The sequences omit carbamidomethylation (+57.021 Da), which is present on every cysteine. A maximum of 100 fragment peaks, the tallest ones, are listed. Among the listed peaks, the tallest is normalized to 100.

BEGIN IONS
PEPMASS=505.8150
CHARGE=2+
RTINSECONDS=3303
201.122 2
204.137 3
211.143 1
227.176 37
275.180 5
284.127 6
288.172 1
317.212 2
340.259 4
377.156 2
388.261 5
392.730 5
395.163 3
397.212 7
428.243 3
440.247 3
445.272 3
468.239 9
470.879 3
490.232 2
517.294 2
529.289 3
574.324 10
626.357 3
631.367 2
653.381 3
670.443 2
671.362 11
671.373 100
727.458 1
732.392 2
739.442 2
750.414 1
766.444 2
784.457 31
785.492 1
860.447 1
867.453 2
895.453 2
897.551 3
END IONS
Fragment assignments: y5 = 671.373, y6 +L = 784.457, y6^2+ = 392.730, y7 +L = 897.551, b2 +LL = 227.176, b3 +L = 340.259, b6 +HLH = 727.458, y4-NH3 = 517.294
Shortlist:
#1 LLLHLHHK - 0.95
Mods: none
Molecular formula: C48H79N15O9
Matched intensity: 63%
Cleavages seen: 4 of 7
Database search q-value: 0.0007
Observed mass: 1009.615 Da
Order not shown by the fragments: H4-H6, H7-K8

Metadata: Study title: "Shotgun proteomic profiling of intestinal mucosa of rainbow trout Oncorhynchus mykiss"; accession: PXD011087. The biological source of the sample is Oncorhynchus mykiss. The sample: material: posterior intestinal mucosa; treatment: Yersinia ruckeri biotype 1 (CSF007-82) bath exposure; time: 3 days post exposure; extract: FASP tryptic digest. Enzyme used for proteolysis: trypsin. The instrument used was TripleTOF 5600.